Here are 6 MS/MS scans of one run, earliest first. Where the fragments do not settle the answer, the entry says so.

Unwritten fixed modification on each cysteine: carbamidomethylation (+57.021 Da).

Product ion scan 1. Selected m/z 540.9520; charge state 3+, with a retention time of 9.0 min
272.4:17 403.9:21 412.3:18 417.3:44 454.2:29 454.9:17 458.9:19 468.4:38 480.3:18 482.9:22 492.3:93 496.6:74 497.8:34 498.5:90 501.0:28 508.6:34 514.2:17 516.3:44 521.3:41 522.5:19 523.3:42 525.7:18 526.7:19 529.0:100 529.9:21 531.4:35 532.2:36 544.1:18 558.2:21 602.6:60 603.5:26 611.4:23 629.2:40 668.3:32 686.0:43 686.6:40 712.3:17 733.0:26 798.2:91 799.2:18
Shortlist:
1) RPYVPGQHGPN(deam)NRK, 0.80
2) RPYVPGQHGPNN(deam)RK, 0.15
The peaks do not settle the modification site.
Interpreted peaks for the first candidate:
272.4 17 unknown
403.9 21 unknown
412.3 18 y7^2
417.3 44 y3 or b3
454.2 29 unknown
454.9 17 unknown
458.9 19 unknown
468.4 38 b8^2
480.3 18 unknown
482.9 22 unknown
492.3 93 unknown
496.6 74 b9^2
497.8 34 unknown
498.5 90 unknown
501.0 28 unknown
508.6 34 unknown
514.2 17 y4-18
516.3 44 b4
521.3 41 unknown
522.5 19 unknown
523.3 42 unknown
525.7 18 unknown
526.7 19 unknown
529.0 100 unknown
529.9 21 unknown
531.4 35 unknown
532.2 36 y4
544.1 18 unknown
558.2 21 unknown
602.6 60 b11^2 or y11^2
603.5 26 unknown
611.4 23 y5-18
629.2 40 y5
668.3 32 y6-18
686.0 43 unknown
686.6 40 unknown
712.3 17 unknown
733.0 26 y13^2
798.2 91 b7
799.2 18 b7 isotope

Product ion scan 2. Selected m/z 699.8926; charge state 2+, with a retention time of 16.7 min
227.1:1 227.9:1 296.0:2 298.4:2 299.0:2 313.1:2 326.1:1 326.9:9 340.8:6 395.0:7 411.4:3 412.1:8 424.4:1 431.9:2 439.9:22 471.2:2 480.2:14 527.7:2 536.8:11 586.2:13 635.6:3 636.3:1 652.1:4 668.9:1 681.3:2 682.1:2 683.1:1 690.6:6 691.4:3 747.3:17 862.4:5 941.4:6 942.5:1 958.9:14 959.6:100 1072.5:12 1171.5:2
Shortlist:
1) GAVVLPN(deam)GTGKTQR, 0.98
Interpreted peaks:
227.1 1 unknown
227.9 1 unknown
296.0 2 unknown
298.4 2 unknown
299.0 2 a4
313.1 2 unknown
326.1 1 unknown
326.9 9 b4
340.8 6 unknown
395.0 7 unknown
411.4 3 unknown
412.1 8 a5
424.4 1 unknown
431.9 2 y8^2
439.9 22 b5
471.2 2 y9-18^2
480.2 14 y9^2
527.7 2 unknown
536.8 11 y10^2
586.2 13 y11^2
635.6 3 unknown
636.3 1 unknown
652.1 4 b7
668.9 1 unknown
681.3 2 a8
682.1 2 unknown
683.1 1 unknown
690.6 6 unknown
691.4 3 unknown
747.3 17 y7
862.4 5 y8
941.4 6 y9-18
942.5 1 unknown
958.9 14 unknown
959.6 100 y9
1072.5 12 y10
1171.5 2 y11

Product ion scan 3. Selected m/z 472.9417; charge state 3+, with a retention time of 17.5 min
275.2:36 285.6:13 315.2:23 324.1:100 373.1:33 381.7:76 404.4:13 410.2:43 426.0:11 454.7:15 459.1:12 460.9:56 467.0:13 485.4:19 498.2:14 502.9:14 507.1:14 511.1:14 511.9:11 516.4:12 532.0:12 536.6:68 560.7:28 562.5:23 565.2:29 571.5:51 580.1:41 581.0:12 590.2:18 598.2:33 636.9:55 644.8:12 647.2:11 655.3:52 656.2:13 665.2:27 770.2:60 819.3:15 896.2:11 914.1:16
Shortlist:
1) SGIKVLGN(deam)GSVEKK, 0.98
Interpreted peaks:
275.2 36 y2
285.6 13 unknown
315.2 23 unknown
324.1 100 y6^2
373.1 33 unknown
381.7 76 y7^2
404.4 13 y3
410.2 43 y8^2
426.0 11 unknown
454.7 15 unknown
459.1 12 unknown
460.9 56 unknown
467.0 13 unknown
485.4 19 unknown
498.2 14 b11-18^2
502.9 14 unknown
507.1 14 b11^2 or y10-18^2
511.1 14 unknown
511.9 11 unknown
516.4 12 y10^2
532.0 12 unknown
536.6 68 unknown
560.7 28 unknown
562.5 23 unknown
565.2 29 unknown
571.5 51 b12^2
580.1 41 y11^2
581.0 12 unknown
590.2 18 y5
598.2 33 b6
636.9 55 y12^2
644.8 12 unknown
647.2 11 y6
655.3 52 b7
656.2 13 b7 isotope
665.2 27 y13^2
770.2 60 b8
819.3 15 y8
896.2 11 unknown
914.1 16 unknown

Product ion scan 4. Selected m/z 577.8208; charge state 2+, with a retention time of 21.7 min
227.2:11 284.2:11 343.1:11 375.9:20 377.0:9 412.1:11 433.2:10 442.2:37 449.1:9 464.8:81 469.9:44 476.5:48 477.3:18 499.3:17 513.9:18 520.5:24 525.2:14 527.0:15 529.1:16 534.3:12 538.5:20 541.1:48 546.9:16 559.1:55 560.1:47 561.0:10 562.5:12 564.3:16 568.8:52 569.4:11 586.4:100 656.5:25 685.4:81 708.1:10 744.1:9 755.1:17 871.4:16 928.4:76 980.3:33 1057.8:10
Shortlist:
1) PEGWVSPVKR, 0.99
Interpreted peaks:
227.2 11 b2
284.2 11 b3
343.1 11 y6^2
375.9 20 unknown
377.0 9 unknown
412.1 11 unknown
433.2 10 unknown
442.2 37 unknown
449.1 9 unknown
464.8 81 y8^2
469.9 44 b4
476.5 48 unknown
477.3 18 unknown
499.3 17 y4
513.9 18 unknown
520.5 24 unknown
525.2 14 unknown
527.0 15 unknown
529.1 16 y9^2
534.3 12 unknown
538.5 20 unknown
541.1 48 unknown
546.9 16 unknown
559.1 55 unknown
560.1 47 unknown
561.0 10 unknown
562.5 12 unknown
564.3 16 unknown
568.8 52 prec-18^2
569.4 11 unknown
586.4 100 y5
656.5 25 unknown
685.4 81 y6
708.1 10 unknown
744.1 9 unknown
755.1 17 unknown
871.4 16 y7
928.4 76 y8
980.3 33 b9
1057.8 10 unknown

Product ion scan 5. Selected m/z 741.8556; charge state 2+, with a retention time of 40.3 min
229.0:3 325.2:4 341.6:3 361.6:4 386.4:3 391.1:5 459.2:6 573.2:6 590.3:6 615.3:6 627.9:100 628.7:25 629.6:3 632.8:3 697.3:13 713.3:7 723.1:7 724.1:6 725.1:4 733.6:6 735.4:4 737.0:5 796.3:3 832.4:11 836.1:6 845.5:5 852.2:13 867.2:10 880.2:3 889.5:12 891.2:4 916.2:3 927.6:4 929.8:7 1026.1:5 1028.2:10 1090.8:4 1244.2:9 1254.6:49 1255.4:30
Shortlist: no reliable match

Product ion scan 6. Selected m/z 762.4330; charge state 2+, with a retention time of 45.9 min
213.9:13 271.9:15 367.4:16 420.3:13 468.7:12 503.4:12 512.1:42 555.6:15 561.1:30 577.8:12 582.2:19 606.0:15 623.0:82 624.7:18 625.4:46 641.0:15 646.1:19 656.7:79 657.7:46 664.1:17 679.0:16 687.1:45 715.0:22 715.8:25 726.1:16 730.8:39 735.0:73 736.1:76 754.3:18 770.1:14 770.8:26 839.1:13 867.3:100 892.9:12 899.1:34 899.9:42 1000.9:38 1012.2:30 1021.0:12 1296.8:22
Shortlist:
1) N(deam)GLLLIELPQEQR, 0.30
Interpreted peaks:
213.9 13 unknown
271.9 15 unknown
367.4 16 unknown
420.3 13 unknown
468.7 12 unknown
503.4 12 unknown
512.1 42 b5
555.6 15 unknown
561.1 30 unknown
577.8 12 unknown
582.2 19 unknown
606.0 15 unknown
623.0 82 unknown
624.7 18 unknown
625.4 46 b6
641.0 15 unknown
646.1 19 unknown
656.7 79 unknown
657.7 46 unknown
664.1 17 unknown
679.0 16 unknown
687.1 45 unknown
715.0 22 unknown
715.8 25 unknown
726.1 16 unknown
730.8 39 unknown
735.0 73 unknown
736.1 76 unknown
754.3 18 b7
770.1 14 y6
770.8 26 unknown
839.1 13 unknown
867.3 100 b8
892.9 12 unknown
899.1 34 y7
899.9 42 unknown
1000.9 38 unknown
1012.2 30 y8
1021.0 12 unknown
1296.8 22 unknown

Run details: The analysed material came from Trichococcus patagoniensis. The digest was prepared with trypsin. Instrument and fragmentation method: LTQ Orbitrap, CID. Fragment tolerance: 0.5 m/z.